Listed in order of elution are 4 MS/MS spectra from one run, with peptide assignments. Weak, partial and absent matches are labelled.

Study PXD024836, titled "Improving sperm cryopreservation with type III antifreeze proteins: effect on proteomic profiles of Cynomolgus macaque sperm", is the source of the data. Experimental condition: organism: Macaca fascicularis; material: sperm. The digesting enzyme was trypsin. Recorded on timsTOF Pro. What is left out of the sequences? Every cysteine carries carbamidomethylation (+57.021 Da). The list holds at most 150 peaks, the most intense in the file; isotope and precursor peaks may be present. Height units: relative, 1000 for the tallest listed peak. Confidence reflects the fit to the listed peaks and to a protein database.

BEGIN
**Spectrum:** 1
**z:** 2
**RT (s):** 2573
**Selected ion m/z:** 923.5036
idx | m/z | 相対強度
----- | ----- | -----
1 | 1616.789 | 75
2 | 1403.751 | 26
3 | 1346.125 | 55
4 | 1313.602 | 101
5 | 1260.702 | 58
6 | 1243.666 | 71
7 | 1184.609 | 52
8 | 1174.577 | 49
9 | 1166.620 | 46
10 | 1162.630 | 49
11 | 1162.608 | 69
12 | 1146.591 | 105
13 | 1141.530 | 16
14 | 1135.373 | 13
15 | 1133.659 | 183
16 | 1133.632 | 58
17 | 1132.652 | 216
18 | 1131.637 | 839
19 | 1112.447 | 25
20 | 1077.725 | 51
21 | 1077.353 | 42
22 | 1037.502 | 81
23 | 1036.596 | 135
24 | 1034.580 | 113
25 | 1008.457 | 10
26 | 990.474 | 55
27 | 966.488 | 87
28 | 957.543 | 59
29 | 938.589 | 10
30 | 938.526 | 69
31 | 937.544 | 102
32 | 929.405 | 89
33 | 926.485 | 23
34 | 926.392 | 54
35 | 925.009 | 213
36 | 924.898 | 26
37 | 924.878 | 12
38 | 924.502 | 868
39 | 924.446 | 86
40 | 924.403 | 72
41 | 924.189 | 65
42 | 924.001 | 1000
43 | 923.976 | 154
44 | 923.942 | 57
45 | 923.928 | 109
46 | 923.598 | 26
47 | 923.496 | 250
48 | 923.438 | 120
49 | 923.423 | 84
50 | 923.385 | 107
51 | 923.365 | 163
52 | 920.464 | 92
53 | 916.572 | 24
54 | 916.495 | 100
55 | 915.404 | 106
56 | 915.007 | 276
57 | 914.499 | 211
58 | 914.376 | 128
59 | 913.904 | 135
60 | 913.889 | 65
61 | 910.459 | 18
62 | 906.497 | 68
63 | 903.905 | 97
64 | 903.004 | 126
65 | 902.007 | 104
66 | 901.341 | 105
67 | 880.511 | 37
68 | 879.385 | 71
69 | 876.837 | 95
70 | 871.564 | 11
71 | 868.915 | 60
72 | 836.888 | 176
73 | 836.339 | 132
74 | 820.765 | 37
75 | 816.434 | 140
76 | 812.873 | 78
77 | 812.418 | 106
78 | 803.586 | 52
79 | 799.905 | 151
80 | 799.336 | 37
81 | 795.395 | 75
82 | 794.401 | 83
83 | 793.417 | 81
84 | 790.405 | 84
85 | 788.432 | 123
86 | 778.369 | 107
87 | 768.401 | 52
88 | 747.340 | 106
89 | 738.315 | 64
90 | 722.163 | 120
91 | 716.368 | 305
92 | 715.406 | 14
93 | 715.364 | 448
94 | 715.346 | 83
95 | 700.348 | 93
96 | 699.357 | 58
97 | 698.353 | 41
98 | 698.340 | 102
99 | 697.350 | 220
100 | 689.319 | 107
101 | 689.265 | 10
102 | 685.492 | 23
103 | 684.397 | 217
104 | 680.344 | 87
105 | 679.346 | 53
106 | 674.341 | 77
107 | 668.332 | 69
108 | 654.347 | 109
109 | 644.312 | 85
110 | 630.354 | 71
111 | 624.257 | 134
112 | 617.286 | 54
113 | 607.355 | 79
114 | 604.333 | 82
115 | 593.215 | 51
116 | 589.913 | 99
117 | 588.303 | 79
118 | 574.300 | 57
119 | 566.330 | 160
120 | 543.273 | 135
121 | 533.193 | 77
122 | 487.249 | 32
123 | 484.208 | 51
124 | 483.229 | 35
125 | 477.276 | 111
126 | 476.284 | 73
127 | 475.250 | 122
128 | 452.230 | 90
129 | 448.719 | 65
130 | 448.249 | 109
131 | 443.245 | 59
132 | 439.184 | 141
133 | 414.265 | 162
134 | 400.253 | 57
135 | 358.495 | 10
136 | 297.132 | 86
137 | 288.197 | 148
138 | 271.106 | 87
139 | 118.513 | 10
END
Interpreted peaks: no assignments
Top candidate: unassigned
Neutral mass: 1844.993 Da

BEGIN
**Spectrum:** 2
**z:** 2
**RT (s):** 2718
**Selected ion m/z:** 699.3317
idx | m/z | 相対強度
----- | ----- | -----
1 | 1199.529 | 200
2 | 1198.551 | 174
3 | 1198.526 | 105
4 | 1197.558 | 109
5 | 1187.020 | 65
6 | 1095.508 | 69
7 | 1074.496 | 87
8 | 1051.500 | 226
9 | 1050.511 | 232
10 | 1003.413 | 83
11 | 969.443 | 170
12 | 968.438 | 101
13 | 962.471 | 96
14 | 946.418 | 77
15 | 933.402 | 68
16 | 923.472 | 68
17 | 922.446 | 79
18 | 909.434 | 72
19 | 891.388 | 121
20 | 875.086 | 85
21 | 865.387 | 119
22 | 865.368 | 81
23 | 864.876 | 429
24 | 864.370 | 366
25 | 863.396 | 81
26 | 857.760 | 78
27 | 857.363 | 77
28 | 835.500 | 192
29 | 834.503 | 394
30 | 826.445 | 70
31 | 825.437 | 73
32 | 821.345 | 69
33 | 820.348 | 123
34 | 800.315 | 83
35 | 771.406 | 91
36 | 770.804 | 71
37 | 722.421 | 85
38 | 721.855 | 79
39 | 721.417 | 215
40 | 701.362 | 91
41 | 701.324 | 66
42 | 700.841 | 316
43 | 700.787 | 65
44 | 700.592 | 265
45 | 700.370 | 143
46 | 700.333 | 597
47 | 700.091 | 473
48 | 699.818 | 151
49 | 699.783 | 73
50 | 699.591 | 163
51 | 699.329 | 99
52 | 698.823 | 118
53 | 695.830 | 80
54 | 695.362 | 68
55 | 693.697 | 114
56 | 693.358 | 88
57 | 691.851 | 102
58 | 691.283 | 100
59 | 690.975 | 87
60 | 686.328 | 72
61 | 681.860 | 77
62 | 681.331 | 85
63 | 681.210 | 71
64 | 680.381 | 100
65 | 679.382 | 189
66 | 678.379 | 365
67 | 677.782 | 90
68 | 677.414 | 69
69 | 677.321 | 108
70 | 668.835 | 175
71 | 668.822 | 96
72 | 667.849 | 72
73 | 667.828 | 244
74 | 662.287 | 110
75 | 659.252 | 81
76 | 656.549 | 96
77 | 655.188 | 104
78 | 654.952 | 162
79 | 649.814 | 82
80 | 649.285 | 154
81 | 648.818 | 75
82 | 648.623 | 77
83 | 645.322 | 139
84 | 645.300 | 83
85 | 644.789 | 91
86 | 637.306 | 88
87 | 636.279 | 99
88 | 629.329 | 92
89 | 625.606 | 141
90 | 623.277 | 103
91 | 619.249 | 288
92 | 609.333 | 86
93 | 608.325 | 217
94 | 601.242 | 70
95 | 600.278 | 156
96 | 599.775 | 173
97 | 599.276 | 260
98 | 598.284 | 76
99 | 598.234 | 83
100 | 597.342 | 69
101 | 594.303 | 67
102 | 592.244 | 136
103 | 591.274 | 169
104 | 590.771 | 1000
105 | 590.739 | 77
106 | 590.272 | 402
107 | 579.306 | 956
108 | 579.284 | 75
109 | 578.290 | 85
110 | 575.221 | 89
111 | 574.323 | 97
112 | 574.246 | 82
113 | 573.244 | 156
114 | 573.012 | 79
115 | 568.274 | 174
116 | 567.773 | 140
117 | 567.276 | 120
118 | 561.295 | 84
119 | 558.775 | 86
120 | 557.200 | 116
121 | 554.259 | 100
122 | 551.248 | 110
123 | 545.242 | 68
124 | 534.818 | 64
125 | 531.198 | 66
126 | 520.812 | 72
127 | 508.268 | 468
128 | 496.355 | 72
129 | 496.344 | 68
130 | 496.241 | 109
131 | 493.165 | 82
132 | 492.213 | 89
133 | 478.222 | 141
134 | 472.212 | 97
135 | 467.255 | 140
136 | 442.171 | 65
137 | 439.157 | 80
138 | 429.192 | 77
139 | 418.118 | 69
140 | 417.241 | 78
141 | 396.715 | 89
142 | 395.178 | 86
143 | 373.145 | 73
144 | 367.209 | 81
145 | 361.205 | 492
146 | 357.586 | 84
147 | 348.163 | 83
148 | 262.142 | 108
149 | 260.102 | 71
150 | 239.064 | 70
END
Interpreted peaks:
262.142	y2+
348.163	b3+
361.205	y3+
373.145	int. E[Dehydrated]NF
472.212	int. E[Dehydrated]NFV
508.268	y4+
561.295	y5-H2O+
573.244	b5+
574.246	b5+ isotope
579.306	y5+
590.272	y10-H2O++
590.771	y10-NH3++
591.274	y10-NH3++ isotope
599.276	y10++
599.775	y10++ isotope
600.278	y10++ 2nd isotope
648.818	y11++
678.379	y6+
679.382	y6+ isotope
680.381	y6+ 2nd isotope
825.437	y7+
826.445	y7+ isotope
922.446	y8-NH3+
1050.511	y9+
1197.558	y10+
Top candidate: TVM[Oxidation]E[Dehydrated]NFVAFVDK
Confidence: strong, 85%
Mods: oxidation on M3 and dehydration on E4
Intensity explained: 29%
Cleavages seen: 9 of 11
Neutral mass: 1396.649 Da
Stretches of unproven order: E4-N5, D11-K12

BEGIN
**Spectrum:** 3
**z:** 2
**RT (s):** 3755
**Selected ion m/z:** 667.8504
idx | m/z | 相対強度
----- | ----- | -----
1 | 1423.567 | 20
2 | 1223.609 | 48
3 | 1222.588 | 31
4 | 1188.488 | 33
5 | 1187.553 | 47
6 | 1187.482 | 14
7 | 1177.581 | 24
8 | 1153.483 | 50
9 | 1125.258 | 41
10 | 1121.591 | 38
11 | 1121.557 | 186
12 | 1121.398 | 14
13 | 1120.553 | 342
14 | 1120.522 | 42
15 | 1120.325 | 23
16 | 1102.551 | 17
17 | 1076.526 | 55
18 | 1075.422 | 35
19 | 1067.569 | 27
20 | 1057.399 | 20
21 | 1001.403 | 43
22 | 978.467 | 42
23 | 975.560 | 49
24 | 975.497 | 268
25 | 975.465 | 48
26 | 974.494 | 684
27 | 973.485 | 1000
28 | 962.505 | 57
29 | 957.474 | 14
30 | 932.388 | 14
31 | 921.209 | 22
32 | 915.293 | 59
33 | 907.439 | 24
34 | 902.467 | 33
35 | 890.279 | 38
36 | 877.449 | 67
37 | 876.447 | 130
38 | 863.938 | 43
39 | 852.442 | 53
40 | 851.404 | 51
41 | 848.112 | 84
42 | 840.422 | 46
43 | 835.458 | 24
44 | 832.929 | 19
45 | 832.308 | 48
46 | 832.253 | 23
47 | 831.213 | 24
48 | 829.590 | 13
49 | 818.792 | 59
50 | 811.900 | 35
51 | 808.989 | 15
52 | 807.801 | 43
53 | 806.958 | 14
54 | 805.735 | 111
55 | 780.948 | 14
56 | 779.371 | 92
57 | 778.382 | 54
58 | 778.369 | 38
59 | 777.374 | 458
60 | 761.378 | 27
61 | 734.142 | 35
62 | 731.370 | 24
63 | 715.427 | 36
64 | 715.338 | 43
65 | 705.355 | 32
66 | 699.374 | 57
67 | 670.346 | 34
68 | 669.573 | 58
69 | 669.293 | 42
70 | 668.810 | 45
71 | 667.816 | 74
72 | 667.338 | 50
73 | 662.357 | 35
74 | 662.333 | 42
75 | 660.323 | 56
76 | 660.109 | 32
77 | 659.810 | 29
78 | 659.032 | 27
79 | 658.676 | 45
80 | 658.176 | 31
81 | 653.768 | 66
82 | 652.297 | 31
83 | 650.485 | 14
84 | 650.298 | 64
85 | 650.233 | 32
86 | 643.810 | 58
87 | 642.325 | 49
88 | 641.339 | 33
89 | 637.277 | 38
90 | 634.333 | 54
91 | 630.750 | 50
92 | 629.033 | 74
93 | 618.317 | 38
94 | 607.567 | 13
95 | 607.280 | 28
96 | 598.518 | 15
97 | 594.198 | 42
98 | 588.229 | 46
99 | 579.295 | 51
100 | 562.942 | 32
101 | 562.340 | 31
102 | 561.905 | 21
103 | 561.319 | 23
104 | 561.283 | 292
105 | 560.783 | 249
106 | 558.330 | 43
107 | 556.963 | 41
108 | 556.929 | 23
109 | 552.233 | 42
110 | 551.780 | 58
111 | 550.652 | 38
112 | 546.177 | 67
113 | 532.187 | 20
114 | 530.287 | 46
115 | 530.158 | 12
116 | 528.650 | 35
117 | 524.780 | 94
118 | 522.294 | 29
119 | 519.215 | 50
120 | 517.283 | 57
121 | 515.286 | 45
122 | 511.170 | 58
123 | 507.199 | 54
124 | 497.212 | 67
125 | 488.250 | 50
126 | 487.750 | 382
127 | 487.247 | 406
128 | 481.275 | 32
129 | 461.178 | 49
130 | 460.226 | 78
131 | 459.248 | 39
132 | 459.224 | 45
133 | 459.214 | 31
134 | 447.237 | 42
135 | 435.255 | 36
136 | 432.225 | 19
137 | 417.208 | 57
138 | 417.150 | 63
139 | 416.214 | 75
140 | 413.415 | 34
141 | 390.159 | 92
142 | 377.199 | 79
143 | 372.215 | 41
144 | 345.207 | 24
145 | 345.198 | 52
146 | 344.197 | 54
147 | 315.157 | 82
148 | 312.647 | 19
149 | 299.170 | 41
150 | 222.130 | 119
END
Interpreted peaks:
344.197	b3-H2O+
416.214	y4+
459.224	int. FPVD
487.247	y9++
487.750	y9++ isotope
488.250	y9++ 2nd isotope
515.286	y5+
551.780	y10-H2O++
558.330	b5+
560.783	y10++
561.283	y10++ isotope
662.357	y6+
777.374	y7+
778.382	y7+ isotope
876.447	y8+
877.449	y8+ isotope
973.485	y9+
974.494	y9+ isotope
975.497	y9+ 2nd isotope
1102.551	y10-H2O+
1120.553	y10+
1121.557	y10+ isotope
Top candidate: ITFPVDFVT[Dehydrated]ADK
Confidence: weak, 50%
Other candidates: ITFPVDFVTAD[Dehydrated]K (very weak, 35%)
Neutral mass: 1333.686 Da

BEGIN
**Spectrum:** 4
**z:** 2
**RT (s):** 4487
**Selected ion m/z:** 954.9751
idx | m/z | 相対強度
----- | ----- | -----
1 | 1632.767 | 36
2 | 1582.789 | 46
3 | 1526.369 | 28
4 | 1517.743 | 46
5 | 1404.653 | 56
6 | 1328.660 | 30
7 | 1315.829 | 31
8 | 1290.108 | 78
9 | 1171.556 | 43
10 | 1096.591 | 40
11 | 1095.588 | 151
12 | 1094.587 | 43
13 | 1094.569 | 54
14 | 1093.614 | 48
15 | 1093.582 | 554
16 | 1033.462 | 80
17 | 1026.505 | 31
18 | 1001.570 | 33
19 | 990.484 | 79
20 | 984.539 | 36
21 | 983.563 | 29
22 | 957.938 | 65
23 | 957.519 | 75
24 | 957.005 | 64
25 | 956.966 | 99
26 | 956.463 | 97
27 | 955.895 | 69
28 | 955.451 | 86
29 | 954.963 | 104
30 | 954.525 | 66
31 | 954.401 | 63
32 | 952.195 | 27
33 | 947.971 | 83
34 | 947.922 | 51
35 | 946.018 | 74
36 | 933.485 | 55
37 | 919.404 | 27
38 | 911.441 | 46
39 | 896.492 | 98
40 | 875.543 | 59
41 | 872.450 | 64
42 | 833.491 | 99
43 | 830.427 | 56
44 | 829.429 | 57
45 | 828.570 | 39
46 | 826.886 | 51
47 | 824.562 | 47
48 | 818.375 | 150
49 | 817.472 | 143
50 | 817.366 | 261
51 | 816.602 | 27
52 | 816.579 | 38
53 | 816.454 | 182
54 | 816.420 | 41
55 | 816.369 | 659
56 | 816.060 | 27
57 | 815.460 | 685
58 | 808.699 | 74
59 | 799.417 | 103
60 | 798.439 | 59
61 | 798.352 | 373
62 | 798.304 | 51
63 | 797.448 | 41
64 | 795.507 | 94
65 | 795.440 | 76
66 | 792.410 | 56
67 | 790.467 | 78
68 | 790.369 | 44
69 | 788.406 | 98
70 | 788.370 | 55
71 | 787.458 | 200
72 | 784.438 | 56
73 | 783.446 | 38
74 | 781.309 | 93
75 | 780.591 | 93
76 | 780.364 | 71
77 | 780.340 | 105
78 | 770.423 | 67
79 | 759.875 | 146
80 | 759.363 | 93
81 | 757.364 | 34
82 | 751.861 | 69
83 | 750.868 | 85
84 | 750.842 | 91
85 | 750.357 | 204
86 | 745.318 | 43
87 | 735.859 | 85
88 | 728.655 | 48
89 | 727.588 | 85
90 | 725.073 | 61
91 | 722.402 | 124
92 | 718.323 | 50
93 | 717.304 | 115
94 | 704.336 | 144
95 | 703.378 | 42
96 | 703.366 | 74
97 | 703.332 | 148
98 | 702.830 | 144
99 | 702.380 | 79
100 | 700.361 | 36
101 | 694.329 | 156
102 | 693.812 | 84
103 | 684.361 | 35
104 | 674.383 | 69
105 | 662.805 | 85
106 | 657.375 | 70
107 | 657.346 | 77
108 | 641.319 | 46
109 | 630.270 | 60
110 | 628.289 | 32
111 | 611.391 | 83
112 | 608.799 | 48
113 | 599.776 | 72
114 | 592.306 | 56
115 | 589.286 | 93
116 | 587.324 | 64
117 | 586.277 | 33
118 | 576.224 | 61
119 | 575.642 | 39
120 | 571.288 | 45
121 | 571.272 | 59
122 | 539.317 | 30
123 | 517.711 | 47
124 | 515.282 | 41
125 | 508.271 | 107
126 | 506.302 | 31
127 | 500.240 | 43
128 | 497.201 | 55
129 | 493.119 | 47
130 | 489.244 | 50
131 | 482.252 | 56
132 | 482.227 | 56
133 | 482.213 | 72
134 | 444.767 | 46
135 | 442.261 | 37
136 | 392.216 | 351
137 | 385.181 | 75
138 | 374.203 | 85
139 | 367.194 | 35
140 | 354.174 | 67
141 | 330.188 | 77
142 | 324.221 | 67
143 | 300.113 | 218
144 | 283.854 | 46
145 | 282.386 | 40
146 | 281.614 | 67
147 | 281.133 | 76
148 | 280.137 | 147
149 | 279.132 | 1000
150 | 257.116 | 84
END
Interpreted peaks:
279.132	y2+
280.137	y2+ isotope
300.113	b3-H2O+
374.203	y3-H2O+
392.216	y3+
442.261	int. NTLL
630.270	b6+
702.380	y6-H2O+
703.366	y6-NH3+
717.304	b7+
788.370	a8+
798.352	b8-H2O+
816.369	b8+
1026.505	b10+
1093.582	y9+
1094.587	y9+ isotope
1171.556	b11-H2O+
1404.653	b13+
1517.743	b14+
Top candidate: STEPSQSVPLYNTLLPY
Confidence: strong, 90%
Mods: none
Intensity explained: 29%
Cleavages seen: 7 of 16
Neutral mass: 1907.936 Da
Stretches of unproven order: S1-Q6, P9-L10, Y11-T13, P16-Y17